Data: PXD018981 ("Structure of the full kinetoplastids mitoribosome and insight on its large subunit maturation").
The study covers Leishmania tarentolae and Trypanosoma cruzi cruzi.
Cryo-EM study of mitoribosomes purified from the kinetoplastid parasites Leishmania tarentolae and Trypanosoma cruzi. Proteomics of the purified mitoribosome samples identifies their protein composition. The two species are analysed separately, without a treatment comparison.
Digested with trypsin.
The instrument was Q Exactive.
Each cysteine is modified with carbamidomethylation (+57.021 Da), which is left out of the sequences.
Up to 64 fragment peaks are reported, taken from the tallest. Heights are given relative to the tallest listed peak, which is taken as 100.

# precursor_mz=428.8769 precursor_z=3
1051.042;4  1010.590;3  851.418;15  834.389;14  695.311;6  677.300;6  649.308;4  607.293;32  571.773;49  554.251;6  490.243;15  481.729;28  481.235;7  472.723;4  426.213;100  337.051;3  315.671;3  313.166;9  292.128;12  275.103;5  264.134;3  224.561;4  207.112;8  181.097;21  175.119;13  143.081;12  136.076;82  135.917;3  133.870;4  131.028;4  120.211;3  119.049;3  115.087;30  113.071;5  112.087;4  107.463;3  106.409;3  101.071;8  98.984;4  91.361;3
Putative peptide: AAYQPEMYRR
Chance of being right: 99%
Mods: none | Molecular formula: C56H85N17O16S | Theoretical neutral mass: 1283.6081 Da | Precursor error: +0.6 ppm | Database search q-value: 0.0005
Identified fragments:
imm. Q: 101.071
imm. R-NH3: 112.087
a2: 115.087
imm. Y: 136.076
b2: 143.081
y1: 175.119
int YQ-CO: 264.134
int YQ: 292.128
y4(2+): 313.166
y6(2+): 426.213
y7-H2O(2+): 481.235
y7-NH3(2+): 481.729
y7(2+): 490.243
y8(2+): 571.773
y9(2+): 607.293
y6-NH3: 834.389
y6: 851.418